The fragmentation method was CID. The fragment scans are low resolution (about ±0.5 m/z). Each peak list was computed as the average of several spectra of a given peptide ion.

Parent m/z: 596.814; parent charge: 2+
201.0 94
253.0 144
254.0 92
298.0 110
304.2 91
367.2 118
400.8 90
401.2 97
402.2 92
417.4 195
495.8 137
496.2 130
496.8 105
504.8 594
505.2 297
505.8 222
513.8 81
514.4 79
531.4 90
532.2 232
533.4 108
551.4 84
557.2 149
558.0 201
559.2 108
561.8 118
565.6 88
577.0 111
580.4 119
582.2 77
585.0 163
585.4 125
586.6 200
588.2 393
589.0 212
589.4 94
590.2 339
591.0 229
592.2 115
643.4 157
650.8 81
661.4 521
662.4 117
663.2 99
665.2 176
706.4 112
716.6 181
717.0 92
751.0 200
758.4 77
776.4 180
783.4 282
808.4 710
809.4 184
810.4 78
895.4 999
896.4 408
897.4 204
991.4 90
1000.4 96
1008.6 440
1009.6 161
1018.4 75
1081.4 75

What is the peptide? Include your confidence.
LAISFEDLER
How sure: very strong

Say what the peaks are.
* 304.2 = y2
* 367.2 = b4-18
* 417.4 = y3
* 504.8 = y8^2
* 532.2 = y4 or b5
* 588.2 = precursor-18^2
* 643.4 = b6-18 or y5-18
* 661.4 = y5 or b6
* 758.4 = b7-18
* 776.4 = b7
* 808.4 = y6
* 809.4 = y6+i
* 895.4 = y7
* 896.4 = y7+i
* 1008.6 = y8
* 1009.6 = y8+i
* 1018.4 = b9

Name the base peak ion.
Ion: y7. m/z: 895.4. Corresponds to the last 7 residues (SFEDLER), charge 1+.

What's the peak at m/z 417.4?
Ion y3 is the peak at m/z 417.4: the last 3 residues (LER), charge 1+.

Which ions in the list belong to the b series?
b7 and b9.

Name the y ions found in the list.
y2, y3, y6, y7 and y8.